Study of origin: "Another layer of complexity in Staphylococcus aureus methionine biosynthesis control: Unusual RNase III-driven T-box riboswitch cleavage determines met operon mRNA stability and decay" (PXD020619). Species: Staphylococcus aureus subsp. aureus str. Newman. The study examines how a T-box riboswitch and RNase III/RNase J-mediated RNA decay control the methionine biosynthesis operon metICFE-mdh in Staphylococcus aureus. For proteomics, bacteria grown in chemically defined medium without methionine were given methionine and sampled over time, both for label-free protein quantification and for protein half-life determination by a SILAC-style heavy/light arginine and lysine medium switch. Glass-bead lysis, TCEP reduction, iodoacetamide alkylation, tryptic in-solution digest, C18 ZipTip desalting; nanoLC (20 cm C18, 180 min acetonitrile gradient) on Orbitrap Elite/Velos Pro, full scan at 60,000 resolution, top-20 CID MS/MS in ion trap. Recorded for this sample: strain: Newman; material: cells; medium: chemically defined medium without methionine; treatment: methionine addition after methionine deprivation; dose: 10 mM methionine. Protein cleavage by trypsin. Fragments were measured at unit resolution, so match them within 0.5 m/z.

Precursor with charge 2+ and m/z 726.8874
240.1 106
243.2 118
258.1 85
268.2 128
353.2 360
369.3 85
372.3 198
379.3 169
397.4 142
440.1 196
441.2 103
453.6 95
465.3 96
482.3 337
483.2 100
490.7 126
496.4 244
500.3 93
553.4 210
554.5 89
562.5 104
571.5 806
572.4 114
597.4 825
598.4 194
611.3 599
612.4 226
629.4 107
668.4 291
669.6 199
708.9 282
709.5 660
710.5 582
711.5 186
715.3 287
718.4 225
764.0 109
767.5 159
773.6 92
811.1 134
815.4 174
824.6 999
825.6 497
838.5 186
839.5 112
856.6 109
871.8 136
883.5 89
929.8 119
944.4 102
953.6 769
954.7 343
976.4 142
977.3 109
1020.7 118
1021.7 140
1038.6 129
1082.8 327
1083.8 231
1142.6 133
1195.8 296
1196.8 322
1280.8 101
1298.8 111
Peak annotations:
- y2+ +IK[+8.0142], 268.2
- y3+ +E, 397.4
- y4+ +V, 496.4
- y5+ +T, 597.4
- y6+ +A, 668.4
- y8+ +VG, 824.6
- y9+ +E, 953.6
- y10+ +E, 1082.8
- y11+ +L, 1195.8
- b2+ +EQ, 258.1
- b4+ +LE, 500.3
- b5+ +E, 629.4
- b8+ +VGA, 856.6
- b12+, 1298.8
- b2-H2O+, 240.1
- b3-H2O+, 353.2
- b4-H2O+, 482.3
- b5-H2O+, 611.3
- b7-H2O+, 767.5
- b8-H2O+, 838.5
- b10-H2O+, 1038.6
- b12-H2O+, 1280.8
- b4-H2O+ isotope, 483.2
- y8+ isotope, 825.6
- y9+ isotope, 954.7
- y10+ isotope, 1083.8
Candidate: EQLEEVGATVEIK[+8.0142] [toss-up, 50%]; or EQLEEVGATVELK[+8.0142] [toss-up, 50%]
These differ only by I and L, which have the same mass.